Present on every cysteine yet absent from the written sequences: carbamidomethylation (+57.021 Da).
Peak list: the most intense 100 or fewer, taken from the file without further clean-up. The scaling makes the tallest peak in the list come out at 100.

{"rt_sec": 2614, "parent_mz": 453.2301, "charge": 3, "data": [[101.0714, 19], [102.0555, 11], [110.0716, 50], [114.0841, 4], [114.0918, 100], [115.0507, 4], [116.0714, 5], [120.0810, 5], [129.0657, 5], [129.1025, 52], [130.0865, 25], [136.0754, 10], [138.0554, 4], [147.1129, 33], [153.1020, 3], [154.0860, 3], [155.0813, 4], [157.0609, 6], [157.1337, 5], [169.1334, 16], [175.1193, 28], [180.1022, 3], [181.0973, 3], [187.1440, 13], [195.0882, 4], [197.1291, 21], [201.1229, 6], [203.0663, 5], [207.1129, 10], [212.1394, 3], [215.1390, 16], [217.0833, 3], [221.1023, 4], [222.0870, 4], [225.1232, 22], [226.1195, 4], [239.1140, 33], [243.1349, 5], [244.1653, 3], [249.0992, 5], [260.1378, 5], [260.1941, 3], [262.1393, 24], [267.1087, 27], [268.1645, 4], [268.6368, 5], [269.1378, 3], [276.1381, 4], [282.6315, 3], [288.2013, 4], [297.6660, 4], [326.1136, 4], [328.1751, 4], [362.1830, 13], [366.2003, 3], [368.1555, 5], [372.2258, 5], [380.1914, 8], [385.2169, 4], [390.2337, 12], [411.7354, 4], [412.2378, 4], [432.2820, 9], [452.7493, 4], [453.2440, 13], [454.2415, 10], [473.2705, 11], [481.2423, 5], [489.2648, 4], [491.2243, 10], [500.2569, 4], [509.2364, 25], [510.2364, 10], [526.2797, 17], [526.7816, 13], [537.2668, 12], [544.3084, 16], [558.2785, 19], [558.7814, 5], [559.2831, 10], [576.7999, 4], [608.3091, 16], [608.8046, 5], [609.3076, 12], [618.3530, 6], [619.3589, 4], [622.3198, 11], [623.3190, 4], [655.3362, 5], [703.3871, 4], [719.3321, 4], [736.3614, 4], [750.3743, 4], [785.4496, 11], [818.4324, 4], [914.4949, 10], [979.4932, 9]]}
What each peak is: y1 +K at 147.1129; y2 +D at 262.1393; y3 +K at 390.2337; y4 +M(ox) at 537.2668; y5 +A at 608.3091; y6 +Q at 736.3614; y9^2+ +HEL at 558.2785; b2 +(ac)-VT at 243.1349; b3 +H at 380.1914; b4 +E at 509.2364; b5 +L at 622.3198; b6 +Q at 750.3743; y1-H2O at 129.1025; y1-NH3 at 130.0865; y3-H2O at 372.2258; y4-CH4SO at 473.2705; y4-H2O^2+ at 260.1378; y5-CH4SO at 544.3084; y6-NH3 at 719.3321; y7-CH4SO at 785.4496; y8-CH4SO at 914.4949; y8-NH3^2+ at 481.2423; y9-CH4SO^2+ at 526.2797; b2-H2O at 225.1232; b3-H2O at 362.1830; b4-H2O at 491.2243; a1 at 114.0918; a2 at 215.1390; TH-H2O internal at 221.1023; TH internal at 239.1140; HE-H2O internal at 249.0992; HE internal at 267.1087; M(ox)K internal at 276.1381; THE internal at 368.1555; immonium Q at 101.0714; immonium E at 102.0555; immonium H at 110.0716; b4 isotope at 510.2364; y9-CH4SO^2+ isotope at 526.7816; y9^2+ isotope at 558.7814; y5 isotope at 609.3076; b5 isotope at 623.3190
Call: (ac)-VTHELQAM(ox)KDK (prob. 85%)
Mods: acetylation on the N-terminus and oxidation on M8; Chemical formula: C57H96N16O20S; Theoretical neutral mass: 1356.6708 Da; Precursor mass error: -1.7 ppm; Matched intensity: 68%; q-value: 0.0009; Protein: 26S proteasome regulatory subunit 6A (PSMC3, P17980)

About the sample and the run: The sample is from Homo sapiens. Conditions of this sample: strain: HCT116; material: cells; genotype: PSMD6-EGFP-3xFLAG knock-in (homozygous); treatment: formaldehyde cross-linking 0.2%; extract: anti-FLAG pull-down, FLAG peptide elution. Protease: trypsin. Spectra were acquired by HCD fragmentation; the instrument was Q Exactive.